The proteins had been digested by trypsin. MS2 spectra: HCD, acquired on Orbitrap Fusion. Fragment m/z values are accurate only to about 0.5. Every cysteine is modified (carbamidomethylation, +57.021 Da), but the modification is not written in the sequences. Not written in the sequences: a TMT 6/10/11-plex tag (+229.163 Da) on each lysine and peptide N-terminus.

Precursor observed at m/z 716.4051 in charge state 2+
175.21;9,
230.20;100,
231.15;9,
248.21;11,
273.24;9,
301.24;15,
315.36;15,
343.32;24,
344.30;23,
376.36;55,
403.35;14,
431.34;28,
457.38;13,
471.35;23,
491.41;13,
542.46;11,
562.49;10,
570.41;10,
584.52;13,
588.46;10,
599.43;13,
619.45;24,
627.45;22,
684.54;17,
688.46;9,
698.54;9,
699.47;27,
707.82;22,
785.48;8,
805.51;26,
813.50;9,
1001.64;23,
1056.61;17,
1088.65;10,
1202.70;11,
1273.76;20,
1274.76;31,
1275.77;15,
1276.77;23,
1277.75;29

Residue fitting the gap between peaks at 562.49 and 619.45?
Between the peaks lies a gap of 56.96, matching glycine (G), for which the residue mass is 57.02.

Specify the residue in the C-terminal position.
Lysine, K.

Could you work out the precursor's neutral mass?
1430.796 Da, the result of (m/z minus 1.00728) times 2.

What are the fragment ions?
376.36 is y1 | 431.34 is b2 | 805.51 is y5 | 619.45 is y4 | 344.30 is b1 | 1001.64 is y7 | 627.45 is b4 | 1056.61 is b8 | 403.35 is a2 | 599.43 is a4 | 491.41 is y2 | 1088.65 is y8 | 562.49 is y3 | 813.50 is b5 | 785.48 is a5

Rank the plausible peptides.
NSPVWGADK (0.99)

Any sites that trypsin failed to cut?
No.

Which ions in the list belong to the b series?
b1, b2, b4, b5 and b8.

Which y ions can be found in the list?
y1, y2, y3, y4, y5, y7 and y8.